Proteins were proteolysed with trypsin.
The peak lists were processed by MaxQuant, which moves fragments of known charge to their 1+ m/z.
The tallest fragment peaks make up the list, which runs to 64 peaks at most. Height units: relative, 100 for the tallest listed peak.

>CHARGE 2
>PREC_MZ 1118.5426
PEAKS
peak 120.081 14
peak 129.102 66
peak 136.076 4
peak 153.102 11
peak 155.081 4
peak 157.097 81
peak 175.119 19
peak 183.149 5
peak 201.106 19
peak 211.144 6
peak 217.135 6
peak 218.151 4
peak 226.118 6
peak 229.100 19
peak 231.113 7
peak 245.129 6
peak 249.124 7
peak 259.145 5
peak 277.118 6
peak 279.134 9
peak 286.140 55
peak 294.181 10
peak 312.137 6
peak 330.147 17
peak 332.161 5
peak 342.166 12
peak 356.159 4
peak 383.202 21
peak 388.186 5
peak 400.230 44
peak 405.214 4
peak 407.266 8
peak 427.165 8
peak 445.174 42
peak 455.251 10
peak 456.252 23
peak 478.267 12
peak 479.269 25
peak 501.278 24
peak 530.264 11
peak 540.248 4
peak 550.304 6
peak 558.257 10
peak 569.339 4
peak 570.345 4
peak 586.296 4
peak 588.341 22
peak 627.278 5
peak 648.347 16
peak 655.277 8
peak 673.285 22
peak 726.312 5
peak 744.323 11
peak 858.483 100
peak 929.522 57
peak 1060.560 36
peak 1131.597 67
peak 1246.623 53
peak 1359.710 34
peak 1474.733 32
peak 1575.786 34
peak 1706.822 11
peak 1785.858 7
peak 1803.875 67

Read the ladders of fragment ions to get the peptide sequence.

Neutral mass 2235.071 Da (precursor m/z 1118.5426, 2+).

Reading from the C-terminal end, the y series starts at water plus a proton (19.018):
y1 175.119: +156.101 = R
y3 400.230: +225.111 = a gap, perhaps P + Q
y4 501.278: +101.048 = T
y5 648.347: +147.069 = F
y7 858.483: +210.136 = a gap, perhaps L/I + P
y8 929.522: +71.039 = A
y9 1060.560: +131.038 = M
y10 1131.597: +71.037 = A
y11 1246.623: +115.026 = D
y12 1359.710: +113.087 = L/I
y13 1474.733: +115.023 = D
y14 1575.786: +101.053 = T
y15 1706.822: +131.036 = M
y16 1803.875: +97.053 = P
Delta mass, final y ion to intact peptide (MH+): 432.20 = an unresolved gap

The b-ion series, read from the N-terminus, with a start of 1.007 (one proton):
b(n) 157.097: +156.090 = a gap, perhaps R, or G + V
b(n) 286.140: +129.043 = E
b(n) 530.264: +244.124 = a gap, perhaps F + P, or L/I + M

b 286.140 plus y 1803.875 differs from the neutral mass plus two protons by 147.07 = F

Partial sequence: [gap 156.090]EFPMTDLDAMA[gap 210.136]FT[gap 225.111]R. Leu and Ile weigh the same, so both are written L.

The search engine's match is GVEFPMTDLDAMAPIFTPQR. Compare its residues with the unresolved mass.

- GV: calculated 156.090, observed 156.090
- PI: calculated 210.137, observed 210.136
- PQ: calculated 225.111, observed 225.111
Whole peptide: calculated 2235.070 Da, measured 2235.071.

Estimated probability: 99%
Explained peaks: y1 = 175.119, y3 = 400.230, y4 = 501.278, y5 = 648.347, y7 = 858.483, y8 = 929.522, y9 = 1060.560, y10 = 1131.597, y11 = 1246.623, y12 = 1359.710, y13 = 1474.733, y14 = 1575.786, y15 = 1706.822, y16 = 1803.875, b2 = 157.097, b3 = 286.140, b5 = 530.264, y3-NH3 = 383.202, y16-H2O = 1785.858, a2 = 129.102, int(PI-CO) = 183.149, int(PM-CO) = 201.106, int(PI) = 211.144, int(FP-CO) = 217.135, int(PQ) = 226.118, int(PM) = 229.100, int(FT-H2O) = 231.113, int(FP) = 245.129, int(FT) = 249.124, int(EF) = 277.118, int(PMT-H2O) = 312.137, int(PMT) = 330.147, int(PMTD) = 445.174, int(PMTDL) = 558.257, int(PMTDLD) = 673.285, Imm-F = 120.081